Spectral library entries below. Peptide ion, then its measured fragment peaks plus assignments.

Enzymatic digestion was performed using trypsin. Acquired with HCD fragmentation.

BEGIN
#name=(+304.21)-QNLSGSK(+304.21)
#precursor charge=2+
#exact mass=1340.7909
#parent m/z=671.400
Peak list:
110.071 (I=314),
175.118 (I=340),
230.169 (I=3413),
232.175 (I=530),
305.213 (I=1748) <tag ion>,
320.223 (I=292),
321.207 (I=1660),
323.223 (I=1237),
333.207 (I=1161),
336.218 (I=720),
349.202 (I=905),
349.238 (I=1181),
385.254 (I=399),
388.286 (I=539),
405.276 (I=921) <a1>,
433.271 (I=3496) <b1>,
451.317 (I=1823) <y1>,
457.309 (I=573),
474.322 (I=817),
475.320 (I=2276),
477.331 (I=1836),
478.302 (I=325),
478.330 (I=4300),
511.825 (I=321),
519.318 (I=492) <a2>,
535.833 (I=494),
538.349 (I=1091) <y2>,
547.313 (I=3125) <b2>,
551.327 (I=518),
569.336 (I=290),
580.355 (I=798),
594.351 (I=321),
595.371 (I=2906) <y3>,
603.017 (I=537),
628.862 (I=301),
632.402 (I=1348) <a3>,
639.021 (I=326),
653.408 (I=2911),
660.396 (I=3021) <b3>,
662.394 (I=952) <prec-18^2>,
662.887 (I=2327) <prec-17^2>,
682.402 (I=4917) <y4>,
719.433 (I=294) <a4>,
745.395 (I=427),
747.428 (I=2142) <b4>,
795.485 (I=1766) <y5>,
804.449 (I=1098) <b5>,
891.481 (I=1234) <b6>,
909.526 (I=3046) <y6>,
1020.558 (I=350),
1037.585 (I=1419),
1109.618 (I=364),
1110.624 (I=408),
1112.628 (I=2320),
1163.634 (I=611),
1166.645 (I=1048),
1167.646 (I=1093),
1169.650 (I=1112),
1180.655 (I=4437),
1181.658 (I=5307),
1183.665 (I=5321),
1184.664 (I=9999),
1186.672 (I=9340),
1212.661 (I=318)
END
How sure: high, 99%